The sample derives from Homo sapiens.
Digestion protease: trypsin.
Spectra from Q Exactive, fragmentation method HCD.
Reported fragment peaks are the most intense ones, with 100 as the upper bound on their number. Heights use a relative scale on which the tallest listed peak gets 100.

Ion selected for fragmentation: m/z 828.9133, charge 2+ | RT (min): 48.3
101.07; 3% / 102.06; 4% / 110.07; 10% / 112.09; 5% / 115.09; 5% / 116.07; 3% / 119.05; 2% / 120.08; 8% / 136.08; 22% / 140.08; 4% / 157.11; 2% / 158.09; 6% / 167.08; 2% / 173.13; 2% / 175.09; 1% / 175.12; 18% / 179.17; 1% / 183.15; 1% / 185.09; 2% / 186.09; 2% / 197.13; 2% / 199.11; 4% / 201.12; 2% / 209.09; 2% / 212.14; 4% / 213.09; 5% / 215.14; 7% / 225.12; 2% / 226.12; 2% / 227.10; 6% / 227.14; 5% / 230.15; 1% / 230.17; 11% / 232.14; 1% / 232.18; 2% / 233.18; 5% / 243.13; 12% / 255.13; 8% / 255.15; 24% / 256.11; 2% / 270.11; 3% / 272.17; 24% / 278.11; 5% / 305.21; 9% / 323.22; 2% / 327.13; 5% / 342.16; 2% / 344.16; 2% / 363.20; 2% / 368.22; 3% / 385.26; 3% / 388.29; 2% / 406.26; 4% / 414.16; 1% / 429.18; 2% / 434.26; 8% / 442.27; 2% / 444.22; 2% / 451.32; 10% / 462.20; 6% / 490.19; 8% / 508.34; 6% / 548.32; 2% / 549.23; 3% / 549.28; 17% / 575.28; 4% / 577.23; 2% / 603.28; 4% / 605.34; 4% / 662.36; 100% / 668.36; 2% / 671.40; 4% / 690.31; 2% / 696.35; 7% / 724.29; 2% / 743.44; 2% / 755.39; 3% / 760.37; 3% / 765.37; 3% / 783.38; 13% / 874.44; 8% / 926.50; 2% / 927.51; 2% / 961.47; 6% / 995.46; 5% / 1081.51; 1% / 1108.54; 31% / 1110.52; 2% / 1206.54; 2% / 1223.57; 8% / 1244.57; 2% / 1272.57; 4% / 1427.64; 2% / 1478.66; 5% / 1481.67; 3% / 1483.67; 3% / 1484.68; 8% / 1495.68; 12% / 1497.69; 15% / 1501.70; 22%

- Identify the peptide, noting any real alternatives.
  (+304.21)-EDFSPDGGYIPR 99%

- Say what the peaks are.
  * 102.06 = immonium E
* 112.09 = immonium R-NH3
* 120.08 = immonium F
* 136.08 = immonium Y
* 157.11 = y1-H2O
* 158.09 = y1-NH3
* 167.08 = int. SP-H2O
* 175.12 = y1
* 185.09 = int. SP
* 213.09 = int. PD
* 255.15 = y2-NH3
* 270.11 = int. PDG
* 272.17 = y2
* 278.11 = int. GGY
* 305.21 = cleaved tag
* 327.13 = int. PDGG
* 385.26 = y3
* 406.26 = a1
* 434.26 = b1
* 490.19 = int. PDGGY
* 548.32 = y4
* 549.28 = b2
* 603.28 = y11-H2O++
* 605.34 = y5
* 662.36 = y6
* 668.36 = a3
* 696.35 = b3
* 755.39 = a4
* 760.37 = y7-NH3
* 765.37 = b4-H2O
* 783.38 = b4
* 874.44 = y8
* 961.47 = y9
* 995.46 = b6
* 1108.54 = y10
* 1206.54 = y11-NH3
* 1223.57 = y11
* 1244.57 = a9
* 1272.57 = b9